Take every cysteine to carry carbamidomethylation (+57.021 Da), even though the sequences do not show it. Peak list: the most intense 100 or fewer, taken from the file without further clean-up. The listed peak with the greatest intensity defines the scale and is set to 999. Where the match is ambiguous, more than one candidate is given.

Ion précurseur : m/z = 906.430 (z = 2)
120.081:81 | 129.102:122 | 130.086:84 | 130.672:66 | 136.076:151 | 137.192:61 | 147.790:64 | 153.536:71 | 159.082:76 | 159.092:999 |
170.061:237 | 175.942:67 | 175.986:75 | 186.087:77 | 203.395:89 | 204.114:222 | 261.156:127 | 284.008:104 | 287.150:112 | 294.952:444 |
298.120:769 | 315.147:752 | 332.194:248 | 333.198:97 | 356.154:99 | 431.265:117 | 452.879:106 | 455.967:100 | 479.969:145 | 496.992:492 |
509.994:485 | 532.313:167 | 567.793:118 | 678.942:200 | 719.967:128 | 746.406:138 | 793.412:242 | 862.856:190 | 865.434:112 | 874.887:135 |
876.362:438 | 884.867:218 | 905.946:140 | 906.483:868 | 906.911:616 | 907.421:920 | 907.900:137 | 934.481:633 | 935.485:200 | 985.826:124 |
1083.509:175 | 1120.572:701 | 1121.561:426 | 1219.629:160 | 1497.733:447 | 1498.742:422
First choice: WQYDVWSTDVTVANK
ID confidence: 0.90
Modifications: none
Elemental formula: C83H118N20O26
Matched intensity: 44%
Observed mass: 1810.845 Da
Order not shown by the fragments: W1-Q2, Y3-D4, S7-T8, D9-V10, N14-K15
Fragment assignments: 129.102 [y1-H2O]; 130.086 [y1-NH3]; 136.076 [imm Y]; 159.092 [imm W]; 186.087 [internal-AN]; 261.156 [y2]; 287.150 [a2]; 298.120 [b2-NH3]; 315.147 [b2]; 332.194 [y3]; 333.198 [y3 iso1]; 431.265 [y4]; 532.313 [y5]; 746.406 [y7]; 934.481 [y9]; 935.485 [y9 iso1]; 1120.572 [y10]; 1219.629 [y11]; 1497.733 [y13]; 1498.742 [y13 iso1]

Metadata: The sample comes from Homo sapiens. Enzyme: trypsin. The method of fragmentation was HCD.